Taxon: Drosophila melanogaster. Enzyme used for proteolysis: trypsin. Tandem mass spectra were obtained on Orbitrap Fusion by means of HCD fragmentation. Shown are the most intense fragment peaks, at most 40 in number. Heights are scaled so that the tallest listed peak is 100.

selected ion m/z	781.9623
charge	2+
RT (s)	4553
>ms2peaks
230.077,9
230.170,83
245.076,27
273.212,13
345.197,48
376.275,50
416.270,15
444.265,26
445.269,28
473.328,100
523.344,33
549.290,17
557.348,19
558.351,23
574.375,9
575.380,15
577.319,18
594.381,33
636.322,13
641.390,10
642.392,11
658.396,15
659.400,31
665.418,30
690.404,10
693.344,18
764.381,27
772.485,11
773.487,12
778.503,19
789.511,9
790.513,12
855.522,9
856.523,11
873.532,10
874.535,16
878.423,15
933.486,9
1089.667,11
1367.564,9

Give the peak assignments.
376.28 y1 +K(tmt); 473.33 y2 +P; 659.40 y4 +AD; 873.53 y6 +LT; 577.32 b3 +(tmt)-AFE; 690.40 b4 +I; 641.39 y4-H2O; 855.52 y6-H2O; 273.21 a1; 230.17 whole tag

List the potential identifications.
(tmt)-AFEILTADPK(tmt)
Posterior probability: 99%
Other candidates: n/a

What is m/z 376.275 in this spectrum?
The m/z 376.275 peak is y1, meaning the last residue (K), charge 1+.

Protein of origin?
Succinate--CoA ligase [GDP-forming] subunit beta, mitochondrial (ScsbetaG, Q9V470), residues 331 to 340 (shared; other genes: 1).

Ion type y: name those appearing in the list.
y1, y2, y4 and y6.

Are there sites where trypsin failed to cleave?
None were missed.